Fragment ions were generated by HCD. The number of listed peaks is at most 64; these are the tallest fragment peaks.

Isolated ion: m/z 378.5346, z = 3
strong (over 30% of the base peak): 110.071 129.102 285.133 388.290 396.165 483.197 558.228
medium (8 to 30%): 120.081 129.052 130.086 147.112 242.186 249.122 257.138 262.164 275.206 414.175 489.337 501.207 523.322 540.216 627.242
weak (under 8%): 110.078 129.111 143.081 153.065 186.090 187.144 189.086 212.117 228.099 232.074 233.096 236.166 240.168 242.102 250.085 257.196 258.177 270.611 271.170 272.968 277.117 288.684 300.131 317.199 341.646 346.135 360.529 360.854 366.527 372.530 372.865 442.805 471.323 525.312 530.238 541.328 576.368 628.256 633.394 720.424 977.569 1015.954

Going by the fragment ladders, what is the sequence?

At charge 3+, a precursor m/z of 378.5346 gives a neutral mass of 1132.582 Da.

y-ion series, C-terminus onward, starting at 19.018 (water plus a proton):
y1 147.112: +128.094 = K
y2 275.206: +128.094 = K
y3 388.290: +113.084 = L/I
y4 489.337: +101.047 = T
y5 576.368: +87.031 = S
y6 633.394: +57.026 = G
y7 720.424: +87.030 = S
From the end of the y ladder to the whole peptide (MH+): 413.17 = a gap (residues unknown)

b ions: N-terminus first, starting mass one proton (1.007):
b2 285.133: +284.126 = a gap, perhaps F + H
b3 414.175: +129.042 = E
b4 501.207: +87.032 = S
b5 558.228: +57.021 = G

That gives [284.126]ESGSTLKK; these steps do not settle the rest. L is written for L/I.

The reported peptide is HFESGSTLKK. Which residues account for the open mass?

Gap 284.126 -> HF (284.127)
Peptide mass: 1132.588 Da (calculated).

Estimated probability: 99%
Fragment assignments: y1-H2O at 129.10; b2 at 285.13; imm H at 110.07; b4-H2O at 483.20; b3-H2O at 396.17; y3 at 388.29; b5 at 558.23; a2 at 257.14; y2 at 275.21; b3 at 414.18; internal-LK at 242.19; y1 at 147.11; y4 at 489.34; y1-NH3 at 130.09; imm F at 120.08; internal-FE-CO at 249.12; b4 at 501.21; b5-H2O at 540.22; y7 at 720.42; y2-H2O at 257.20; b4-H2O^2+ at 242.10; y5 at 576.37; internal-FE at 277.12; y6^2+ at 317.20; y6 at 633.39; parent-H2O^3+ at 372.53; b5-H2O^2+ at 270.61; y4-H2O at 471.32; y4-H2O^2+ at 236.17; internal-ST at 189.09; y5^2+ at 288.68; y2-NH3 at 258.18